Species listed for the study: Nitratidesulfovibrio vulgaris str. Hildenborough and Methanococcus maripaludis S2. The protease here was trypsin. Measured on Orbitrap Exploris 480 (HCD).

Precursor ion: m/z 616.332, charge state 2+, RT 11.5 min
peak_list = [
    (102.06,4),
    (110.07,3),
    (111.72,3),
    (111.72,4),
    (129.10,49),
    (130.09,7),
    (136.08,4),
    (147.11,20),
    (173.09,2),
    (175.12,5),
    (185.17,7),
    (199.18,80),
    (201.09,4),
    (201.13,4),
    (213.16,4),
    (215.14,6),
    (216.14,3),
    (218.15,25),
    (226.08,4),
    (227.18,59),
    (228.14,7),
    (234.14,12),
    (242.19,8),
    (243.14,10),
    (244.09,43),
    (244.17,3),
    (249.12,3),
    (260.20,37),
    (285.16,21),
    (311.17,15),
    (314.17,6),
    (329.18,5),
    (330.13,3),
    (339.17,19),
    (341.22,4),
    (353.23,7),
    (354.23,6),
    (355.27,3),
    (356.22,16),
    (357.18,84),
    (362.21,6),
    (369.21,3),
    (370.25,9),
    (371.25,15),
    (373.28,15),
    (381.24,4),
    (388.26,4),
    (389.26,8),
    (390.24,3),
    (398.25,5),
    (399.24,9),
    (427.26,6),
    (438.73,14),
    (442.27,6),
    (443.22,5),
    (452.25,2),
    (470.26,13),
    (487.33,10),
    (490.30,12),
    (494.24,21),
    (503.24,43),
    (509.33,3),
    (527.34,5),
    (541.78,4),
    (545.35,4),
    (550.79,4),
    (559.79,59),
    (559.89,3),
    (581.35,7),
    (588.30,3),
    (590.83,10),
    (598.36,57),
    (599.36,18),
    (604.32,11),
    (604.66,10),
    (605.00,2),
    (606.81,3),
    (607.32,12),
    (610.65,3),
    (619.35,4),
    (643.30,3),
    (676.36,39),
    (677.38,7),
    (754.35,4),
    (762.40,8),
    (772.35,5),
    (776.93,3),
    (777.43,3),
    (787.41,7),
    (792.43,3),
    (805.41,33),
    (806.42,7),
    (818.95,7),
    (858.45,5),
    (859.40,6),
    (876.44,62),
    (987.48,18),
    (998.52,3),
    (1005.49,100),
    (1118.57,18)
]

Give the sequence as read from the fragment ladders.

The precursor's neutral mass is 1230.649 Da, given m/z 616.332 and charge 2+.

The y series is read from the C-terminus and starts from water plus a proton (19.018):
y1 147.11: +128.09 = K
y2 234.14: +87.03 = S
y3 362.21: +128.07 = Q
y4 490.30: +128.09 = K
y5 619.35: +129.05 = E
y6 676.36: +57.01 = G
y7 805.41: +129.05 = E
y8 876.44: +71.03 = A
y9 1005.49: +129.05 = E
y10 1118.57: +113.08 = L/I
The last y ion falls 113.09 short of MH+, which corresponds to L/I

b ions in order from the N-terminus, measured from a proton (1.007):
b2 227.18: +226.17 = perhaps L/I + L/I
b3 356.22: +129.04 = E
b4 427.26: +71.04 = A
b ion 998.52: +571.26 = a stretch that the mass alone does not identify
From the final b ion to the whole peptide (MH+ minus water): 215.13 = a mass that would fit K + S

ILEAEGEKQSK is the matched peptide, and its calculated mass is 1230.646 Da. The mass differences alone cannot distinguish L from I.

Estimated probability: 0.99
Explained peaks:
- imm E, 102.06
- y(1)-H2O, 129.10
- y(1)-NH3, 130.09
- y(1), 147.11
- int(EA-CO), 173.09
- a(2), 199.18
- int(EA), 201.09
- int(LE-CO), 215.14
- y(2)-H2O, 216.14
- b(2), 227.18
- y(2), 234.14
- int(LE), 243.14
- int(LEA), 314.17
- int(EAE), 330.13
- b(3), 356.22
- y(3), 362.21
- b(4), 427.26
- y(8)²⁺, 438.73
- int(GEKQ), 443.22
- y(4), 490.30
- y(9)-H2O²⁺, 494.24
- y(9)²⁺, 503.24
- y(10)-H2O²⁺, 550.79
- y(10)²⁺, 559.79
- y(5), 619.35
- y(6), 676.36
- y(7), 805.41
- y(8), 876.44
- y(9)-H2O, 987.48
- b(9), 998.52
- y(9), 1005.49
- y(10), 1118.57